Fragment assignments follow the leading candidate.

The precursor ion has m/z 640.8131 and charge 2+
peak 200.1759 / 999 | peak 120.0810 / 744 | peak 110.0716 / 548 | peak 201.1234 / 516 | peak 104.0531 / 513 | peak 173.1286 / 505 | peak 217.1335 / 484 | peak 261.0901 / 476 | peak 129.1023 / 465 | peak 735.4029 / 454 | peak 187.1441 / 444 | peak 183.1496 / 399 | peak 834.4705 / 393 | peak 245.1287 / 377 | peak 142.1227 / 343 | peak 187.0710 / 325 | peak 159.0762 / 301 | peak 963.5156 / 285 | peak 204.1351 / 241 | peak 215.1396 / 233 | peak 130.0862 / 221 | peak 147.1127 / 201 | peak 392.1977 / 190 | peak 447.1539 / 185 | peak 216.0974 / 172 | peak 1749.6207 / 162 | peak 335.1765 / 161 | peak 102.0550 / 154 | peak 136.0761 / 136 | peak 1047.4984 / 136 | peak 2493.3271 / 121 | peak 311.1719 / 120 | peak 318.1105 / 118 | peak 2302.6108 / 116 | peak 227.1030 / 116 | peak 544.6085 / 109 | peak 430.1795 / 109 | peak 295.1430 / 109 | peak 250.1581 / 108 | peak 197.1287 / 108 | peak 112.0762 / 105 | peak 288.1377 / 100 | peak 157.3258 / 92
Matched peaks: 147.1127 = y1 +K; 735.4029 = y6; 834.4705 = y7 +V; 963.5156 = y8 +E; 187.0710 = b2 +DA; 318.1105 = b3 +M; 447.1539 = b4 +E; 129.1023 = y1-H2O; 130.0862 = y1-NH3; 159.0762 = a2; 102.0550 = imm. E; 104.0531 = imm. M; 120.0810 = imm. F
Candidate: DAMEVFEQALK
Chance of being right: 0.99
Calculated mass: 1279.6118 Da
Error: -0.1 ppm
Explained intensity: 36%
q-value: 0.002
Species: Bacillus subtilis
Observed mass: 1279.612 Da
Cleavage: one end was not made by the enzyme
Residues the ladder does not order: D1-A2, F6-L10

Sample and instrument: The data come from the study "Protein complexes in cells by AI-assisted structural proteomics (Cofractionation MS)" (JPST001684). The specimen is from Bacillus subtilis subsp. subtilis str. 168. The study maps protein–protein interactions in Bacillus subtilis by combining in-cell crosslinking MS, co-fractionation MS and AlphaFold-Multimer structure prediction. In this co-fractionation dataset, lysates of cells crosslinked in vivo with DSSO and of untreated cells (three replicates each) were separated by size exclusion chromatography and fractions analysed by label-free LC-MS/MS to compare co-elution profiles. Experimental condition: strain: 168. Peptides were produced with trypsin as the protease. The mass spectrometer was Q Exactive.